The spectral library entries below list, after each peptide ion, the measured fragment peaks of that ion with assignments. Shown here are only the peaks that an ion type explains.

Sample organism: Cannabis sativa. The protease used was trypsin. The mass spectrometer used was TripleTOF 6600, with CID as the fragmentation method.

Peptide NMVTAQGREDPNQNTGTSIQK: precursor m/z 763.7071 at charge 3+
104.05 12 imm. M
229.06 12 b2-NH3+
246.09 100 b2+
258.14 19 y2-NH3+
275.17 12 y2+
345.16 19 b3+
475.29 12 y4+
633.35 25 y6+
822.90 31 y15++
848.43 12 y8+
886.93 12 y16++
922.44 12 y17++
964.45 38 y18-NH3++
972.98 62 y18++
1022.51 38 y19++
1023.01 56 y19++ M+1
1102.50 19 b10+
1187.60 38 y11+
Estimated probability: 99%